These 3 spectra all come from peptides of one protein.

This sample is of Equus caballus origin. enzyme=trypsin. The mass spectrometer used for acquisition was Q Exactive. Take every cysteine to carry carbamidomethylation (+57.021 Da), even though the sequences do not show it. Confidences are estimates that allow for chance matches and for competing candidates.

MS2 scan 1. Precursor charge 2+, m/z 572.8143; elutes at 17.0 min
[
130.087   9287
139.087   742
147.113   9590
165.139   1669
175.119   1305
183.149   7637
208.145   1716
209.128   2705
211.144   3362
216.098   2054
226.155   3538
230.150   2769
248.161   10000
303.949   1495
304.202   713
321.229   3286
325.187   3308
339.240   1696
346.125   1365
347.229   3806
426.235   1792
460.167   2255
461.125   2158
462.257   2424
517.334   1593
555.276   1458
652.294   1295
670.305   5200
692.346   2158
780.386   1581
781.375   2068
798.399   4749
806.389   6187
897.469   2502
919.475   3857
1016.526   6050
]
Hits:
  KPLNTEDVTK (almost certain, 99%)
Fragment annotation: 130.09 is y1-NH3 | 147.11 is y1 | 183.15 is internal PL-CO | 208.15 is b2-H2O | 209.13 is b2-NH3 | 211.14 is internal PL | 216.10 is internal NT | 226.16 is b2 | 230.15 is y2-H2O | 248.16 is y2 | 321.23 is b3-H2O | 325.19 is internal PLN | 339.24 is b3 | 346.13 is internal TED | 347.23 is y3 | 426.24 is internal PLNT | 460.17 is internal NTED | 462.26 is y4 | 555.28 is internal PLNTE | 670.31 is internal PLNTED | 692.35 is y6 | 780.39 is b7-H2O | 781.38 is b7-NH3 | 798.40 is b7 | 806.39 is y7 | 897.47 is b8 | 919.48 is y8 | 1016.53 is y9

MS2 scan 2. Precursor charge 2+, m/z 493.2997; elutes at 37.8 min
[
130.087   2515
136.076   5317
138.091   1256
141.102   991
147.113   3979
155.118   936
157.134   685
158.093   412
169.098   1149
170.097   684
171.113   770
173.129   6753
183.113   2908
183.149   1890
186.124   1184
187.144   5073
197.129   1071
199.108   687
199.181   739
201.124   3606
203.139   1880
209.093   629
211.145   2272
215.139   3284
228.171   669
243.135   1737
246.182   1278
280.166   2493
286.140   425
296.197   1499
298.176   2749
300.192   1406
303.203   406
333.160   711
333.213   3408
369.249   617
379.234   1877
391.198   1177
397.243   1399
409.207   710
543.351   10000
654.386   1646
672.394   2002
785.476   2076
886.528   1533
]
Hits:
  VTLEPLSVK (almost certain, 99%)
Fragment annotation: 130.09 is y1-NH3 | 147.11 is y1 | 173.13 is a2 | 183.11 is b2-H2O | 183.15 is internal PL-CO | 201.12 is b2 | 211.15 is internal PL | 215.14 is y4-NH3++ | 228.17 is y2-H2O | 243.14 is internal LE | 246.18 is y2 | 280.17 is internal PLS-H2O | 296.20 is b3-H2O | 298.18 is internal PLS | 300.19 is internal LSV | 333.21 is y3 | 397.24 is internal PLSV | 543.35 is y5 | 654.39 is y6-H2O | 672.39 is y6 | 785.48 is y7 | 886.53 is y8

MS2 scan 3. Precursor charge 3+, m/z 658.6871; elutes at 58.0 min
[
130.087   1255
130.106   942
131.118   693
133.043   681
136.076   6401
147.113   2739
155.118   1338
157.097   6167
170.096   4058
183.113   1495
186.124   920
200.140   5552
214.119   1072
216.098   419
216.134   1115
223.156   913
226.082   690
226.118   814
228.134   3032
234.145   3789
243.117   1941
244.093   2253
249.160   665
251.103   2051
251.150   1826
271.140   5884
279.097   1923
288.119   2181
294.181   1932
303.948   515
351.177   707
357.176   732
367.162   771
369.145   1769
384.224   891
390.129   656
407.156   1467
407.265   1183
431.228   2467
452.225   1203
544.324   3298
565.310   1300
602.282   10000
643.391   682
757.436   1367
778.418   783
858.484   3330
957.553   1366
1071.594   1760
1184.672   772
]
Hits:
  GVNLQDYLNVTNVHLFK (almost certain, 99%)
Fragment annotation: 130.09 is y1-NH3 | 136.08 is imm(Y) | 147.11 is y1 | 157.10 is b2 | 271.14 is b3 | 294.18 is y2 | 351.18 is internal NVH | 357.18 is internal LQD | 384.22 is b4 | 407.16 is internal QDY | 407.27 is y3 | 452.23 is internal TNVH | 544.32 is y4 | 643.39 is y5 | 757.44 is y6 | 858.48 is y7 | 957.55 is y8 | 1071.59 is y9 | 1184.67 is y10

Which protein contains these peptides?
Coagulation factor XIII A chain (F13A1, F6UZI2).

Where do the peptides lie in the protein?
GVNLQDYLNVTNVHLFK (39-55), KPLNTEDVTK (505-514), VTLEPLSVK (576-584).

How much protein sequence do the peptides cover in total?
Sequence coverage is 5% (36 of 732 residues).